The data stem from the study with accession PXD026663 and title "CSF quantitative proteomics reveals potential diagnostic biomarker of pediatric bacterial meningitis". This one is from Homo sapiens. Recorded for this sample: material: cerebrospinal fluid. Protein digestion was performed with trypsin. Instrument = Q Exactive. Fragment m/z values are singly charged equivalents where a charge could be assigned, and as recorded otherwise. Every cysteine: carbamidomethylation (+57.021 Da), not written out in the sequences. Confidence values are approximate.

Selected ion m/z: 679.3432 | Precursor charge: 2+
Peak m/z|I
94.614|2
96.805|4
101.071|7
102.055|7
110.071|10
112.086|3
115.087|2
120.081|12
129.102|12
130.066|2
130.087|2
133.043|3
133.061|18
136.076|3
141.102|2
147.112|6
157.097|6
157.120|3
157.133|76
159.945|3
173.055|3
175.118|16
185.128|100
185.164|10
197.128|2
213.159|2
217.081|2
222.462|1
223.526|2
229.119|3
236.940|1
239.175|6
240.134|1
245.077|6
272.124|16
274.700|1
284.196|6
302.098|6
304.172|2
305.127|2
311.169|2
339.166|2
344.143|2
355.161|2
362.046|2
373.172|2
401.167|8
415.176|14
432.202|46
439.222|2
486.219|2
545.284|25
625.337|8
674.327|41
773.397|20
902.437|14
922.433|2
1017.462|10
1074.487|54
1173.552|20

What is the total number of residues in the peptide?
12 residues in total.

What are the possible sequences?
  ALVGDEVELPCR | 0.99

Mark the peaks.
y1 at 175.12 | y3 at 432.20 | y4 at 545.28 | y5 at 674.33 | y6 at 773.40 | y7 at 902.44 | y8 at 1017.46 | y9 at 1074.49 | y10 at 1173.55 | b2 at 185.13 | b3 at 284.20 | y3-NH3 at 415.18 | a2 at 157.13 | internal-VG-CO at 129.10 | internal-VG at 157.10 | internal-GD at 173.06 | internal-LV-CO at 185.16 | internal-LV at 213.16 | internal-DE-CO at 217.08 | internal-EV at 229.12 | internal-DE at 245.08 | internal-VGD at 272.12 | internal-GDE at 302.10 | internal-DEV at 344.14 | internal-VGDE at 401.17 | imm E at 102.06 | imm R-NH3 at 112.09 | imm C(cam) at 133.04

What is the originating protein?
Myelin-oligodendrocyte glycoprotein (MOG, Q16653), residues 43 to 54.